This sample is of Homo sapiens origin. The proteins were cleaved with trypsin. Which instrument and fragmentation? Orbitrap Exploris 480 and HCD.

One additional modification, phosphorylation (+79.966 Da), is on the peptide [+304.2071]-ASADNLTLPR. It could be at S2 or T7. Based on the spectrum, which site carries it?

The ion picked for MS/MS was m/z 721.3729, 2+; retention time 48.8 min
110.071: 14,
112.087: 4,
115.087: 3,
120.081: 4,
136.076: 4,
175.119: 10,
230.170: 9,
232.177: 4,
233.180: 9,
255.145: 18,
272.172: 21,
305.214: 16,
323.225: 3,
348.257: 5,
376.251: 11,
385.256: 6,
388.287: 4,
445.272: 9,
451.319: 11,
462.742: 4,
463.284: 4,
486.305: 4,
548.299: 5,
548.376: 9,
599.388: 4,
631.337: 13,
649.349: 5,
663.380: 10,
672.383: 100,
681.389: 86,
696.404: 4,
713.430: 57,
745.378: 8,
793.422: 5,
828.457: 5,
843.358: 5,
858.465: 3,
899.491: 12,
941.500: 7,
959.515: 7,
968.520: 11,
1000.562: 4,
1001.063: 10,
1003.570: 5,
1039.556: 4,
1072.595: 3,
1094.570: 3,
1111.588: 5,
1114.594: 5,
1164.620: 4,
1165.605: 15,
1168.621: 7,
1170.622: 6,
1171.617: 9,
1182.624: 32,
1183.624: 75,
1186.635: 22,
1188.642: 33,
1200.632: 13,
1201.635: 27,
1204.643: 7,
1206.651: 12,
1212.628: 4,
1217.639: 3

With the modification at S2, the peptide reads [+304.2071]-AS[+79.9663]ADNLTLPR. With the modification on S2 there is a fit to y6 at 713.430, y7 at 828.457 and y8 at 899.491; with it on T7 there is not.

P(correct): 99%
What each peak is:
| m/z | ion |
|---|---|
| 112.087 | imm(R-NH3) |
| 175.119 | y1 |
| 255.145 | y2-NH3 |
| 272.172 | y2 |
| 305.214 | cleaved tag |
| 348.257 | a1 |
| 376.251 | b1 |
| 385.256 | y3 |
| 445.272 | b2-H3PO4 |
| 486.305 | y4 |
| 599.388 | y5 |
| 631.337 | b4-H3PO4 |
| 672.383 | precursor-H3PO4++ |
| 696.404 | y6-NH3 |
| 713.430 | y6 |
| 745.378 | b5-H3PO4 |
| 828.457 | y7 |
| 843.358 | b5 |
| 858.465 | b6-H3PO4 |
| 899.491 | y8 |
| 959.515 | b7-H3PO4 |
| 968.520 | y9-H3PO4 |
| 1072.595 | b8-H3PO4 |